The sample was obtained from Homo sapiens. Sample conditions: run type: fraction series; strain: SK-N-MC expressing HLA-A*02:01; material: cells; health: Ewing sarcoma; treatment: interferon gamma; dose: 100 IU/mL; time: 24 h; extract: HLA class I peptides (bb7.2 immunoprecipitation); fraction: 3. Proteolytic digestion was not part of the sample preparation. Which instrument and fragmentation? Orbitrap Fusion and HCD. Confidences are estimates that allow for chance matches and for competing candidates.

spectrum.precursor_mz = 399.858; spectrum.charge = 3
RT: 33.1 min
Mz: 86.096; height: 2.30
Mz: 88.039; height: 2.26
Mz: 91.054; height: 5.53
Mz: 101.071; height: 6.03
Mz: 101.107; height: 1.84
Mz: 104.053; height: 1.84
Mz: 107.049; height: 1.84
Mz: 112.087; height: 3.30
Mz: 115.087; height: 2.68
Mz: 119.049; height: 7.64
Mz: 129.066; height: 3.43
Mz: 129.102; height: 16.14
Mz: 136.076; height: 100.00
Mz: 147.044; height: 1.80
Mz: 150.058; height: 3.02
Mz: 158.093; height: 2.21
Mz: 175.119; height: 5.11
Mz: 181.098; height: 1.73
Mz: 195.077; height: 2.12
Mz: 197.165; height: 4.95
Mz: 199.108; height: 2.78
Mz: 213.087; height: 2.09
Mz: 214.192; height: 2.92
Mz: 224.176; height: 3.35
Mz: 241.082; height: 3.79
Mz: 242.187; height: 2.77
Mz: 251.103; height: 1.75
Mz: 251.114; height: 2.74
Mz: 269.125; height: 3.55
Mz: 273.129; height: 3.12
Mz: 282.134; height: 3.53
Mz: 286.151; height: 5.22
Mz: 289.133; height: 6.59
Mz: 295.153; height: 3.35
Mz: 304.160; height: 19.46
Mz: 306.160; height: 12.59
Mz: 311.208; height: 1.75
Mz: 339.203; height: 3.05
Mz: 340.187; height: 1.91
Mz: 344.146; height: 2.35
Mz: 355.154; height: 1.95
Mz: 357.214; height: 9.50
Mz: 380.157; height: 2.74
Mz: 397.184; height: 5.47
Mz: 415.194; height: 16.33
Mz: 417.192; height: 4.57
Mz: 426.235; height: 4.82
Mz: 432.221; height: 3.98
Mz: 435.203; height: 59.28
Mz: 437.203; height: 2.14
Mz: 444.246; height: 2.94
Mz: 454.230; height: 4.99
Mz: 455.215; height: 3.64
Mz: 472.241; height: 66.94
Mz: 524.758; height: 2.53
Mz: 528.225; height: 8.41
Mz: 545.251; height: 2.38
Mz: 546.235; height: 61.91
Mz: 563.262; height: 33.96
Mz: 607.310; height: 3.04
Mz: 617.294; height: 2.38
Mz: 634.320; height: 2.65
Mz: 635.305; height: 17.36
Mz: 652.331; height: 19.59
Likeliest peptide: KLDDYQERM
Chance of being right: 0.99
Formula: C50H80N14O18S | Cleavages seen: 7 of 8 | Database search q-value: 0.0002 | Protein match: Caprin-1 (CAPRIN1, Q14444) | Residues whose order the peaks leave open: K1-L2
Fragment ions: 136.08 imm Y | 472.24 b4 | 546.24 y4-NH3 | 435.20 y3 | 563.26 y4 | 635.31 b5 | 306.16 y2 | 357.21 b3 | 289.13 y2-NH3 | 101.07 imm Q | 286.15 internal-ER | 454.23 b4-H2O | 417.19 y3-H2O | 455.22 b4-NH3 | 282.13 y4²⁺ | 224.18 b2-H2O | 112.09 imm R-NH3 | 273.13 y4-H2O²⁺ | 339.20 b3-H2O | 607.31 a5 | 150.06 y1 | 444.25 a4 | 214.19 a2 | 242.19 b2 | 524.76 b8²⁺ | 617.29 b5-H2O | 545.25 y4-H2O | 344.15 internal-LDD | 86.10 imm L/I | 88.04 imm D | 355.15 y5-NH3²⁺ | 340.19 b3-NH3 | 101.11 a1 | 104.05 imm M